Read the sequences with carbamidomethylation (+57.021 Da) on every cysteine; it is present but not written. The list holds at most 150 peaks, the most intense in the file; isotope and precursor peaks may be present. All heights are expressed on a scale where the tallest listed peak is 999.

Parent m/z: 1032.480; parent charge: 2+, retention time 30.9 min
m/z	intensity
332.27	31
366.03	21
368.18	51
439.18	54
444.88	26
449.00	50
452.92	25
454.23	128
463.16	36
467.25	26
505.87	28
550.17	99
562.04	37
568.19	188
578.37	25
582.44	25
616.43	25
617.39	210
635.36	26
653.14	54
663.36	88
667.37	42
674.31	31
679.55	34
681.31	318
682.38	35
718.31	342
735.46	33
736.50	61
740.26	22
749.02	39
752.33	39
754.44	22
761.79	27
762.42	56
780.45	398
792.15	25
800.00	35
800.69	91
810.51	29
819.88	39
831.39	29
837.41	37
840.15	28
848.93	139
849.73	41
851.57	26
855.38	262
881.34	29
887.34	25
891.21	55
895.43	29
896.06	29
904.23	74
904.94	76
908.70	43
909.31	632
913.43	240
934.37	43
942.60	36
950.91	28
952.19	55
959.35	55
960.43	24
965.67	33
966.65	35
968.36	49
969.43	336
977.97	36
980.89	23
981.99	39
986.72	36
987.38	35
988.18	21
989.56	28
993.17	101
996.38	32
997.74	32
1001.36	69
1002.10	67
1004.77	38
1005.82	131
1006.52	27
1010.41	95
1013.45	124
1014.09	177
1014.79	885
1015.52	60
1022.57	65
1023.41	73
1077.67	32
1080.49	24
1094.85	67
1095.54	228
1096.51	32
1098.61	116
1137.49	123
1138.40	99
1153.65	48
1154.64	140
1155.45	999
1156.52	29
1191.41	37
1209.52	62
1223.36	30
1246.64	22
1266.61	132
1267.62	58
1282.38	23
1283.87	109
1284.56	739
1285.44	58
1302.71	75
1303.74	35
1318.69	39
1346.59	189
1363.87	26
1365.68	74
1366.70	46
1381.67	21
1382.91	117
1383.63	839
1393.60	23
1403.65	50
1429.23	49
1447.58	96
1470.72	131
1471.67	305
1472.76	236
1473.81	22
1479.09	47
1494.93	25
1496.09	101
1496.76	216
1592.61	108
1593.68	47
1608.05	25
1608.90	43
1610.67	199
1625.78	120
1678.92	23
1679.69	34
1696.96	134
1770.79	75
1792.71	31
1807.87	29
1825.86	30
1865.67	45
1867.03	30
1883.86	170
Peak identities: y(3)+ +CIR[Label:13C(6)] (454.23); y(4)+ +Y (617.39); y(5)+ +T (718.31); y(6)+ +H (855.38); y(7)+ +N (969.43); y(8)+ +E (1098.61); y(9)+ +G (1155.45); y(10)+ +E (1284.56); y(11)+ +V (1383.63); y(12)+ +I (1496.76); y(13)+ +E (1625.78); y(14)+ +A (1696.96); y(14)++ (848.93); y(15)+ +E (1825.86); y(15)++ (913.43); b(3)+ +THE (368.18); b(4)+ +A (439.18); b(5)+ +E (568.19); b(6)+ +I (681.31); b(7)+ +V (780.45); b(8)+ +E (909.31); b(10)+ +GE (1095.54); b(11)+ +N (1209.52); b(12)+ +H (1346.59); b(13)+ +T (1447.58); b(14)+ +Y (1610.67); b(15)+ +C (1770.79); b(16)+ +I (1883.86); y(6)-H2O+ (837.41); y(8)-H2O+ (1080.49); y(9)-H2O+ (1137.49); y(10)-H2O+ (1266.61); y(11)-H2O+ (1365.68); y(15)-H2O+ (1807.87); b(5)-H2O+ (550.17); b(6)-H2O+ (663.36); b(7)-H2O+ (762.42); b(14)-H2O+ (1592.61); a(7)+ (752.33); b(6)+ 13C (682.38); b(10)+ 13C (1096.51); y(9)-H2O+ 13C (1138.40); y(9)+ 13C (1156.52); y(10)+ 13C (1285.44)
Ranked matches:
  THEAEIVEGENHTYCIR[Label:13C(6)]: 99%
PTMs: a heavy SILAC label on R17
Elemental formula: C80[13C]6H132N26O31S
Calculated mass: 2062.9474 Da
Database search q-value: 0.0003
From protein: Filamin-A (Flna, Q8BTM8)
Position in protein: 2185-2201

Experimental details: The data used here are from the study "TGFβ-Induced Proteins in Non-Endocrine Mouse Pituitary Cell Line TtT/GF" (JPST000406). The sample comes from Mus musculus. Conditions of this sample: strain: TtT/GF; material: cultured cells; silac mix: vehicle (light) and TGFβ (heavy); fraction: fraction 5. enzyme=trypsin. Run on LTQ Orbitrap. Expect fragment mass errors of up to 0.5 m/z.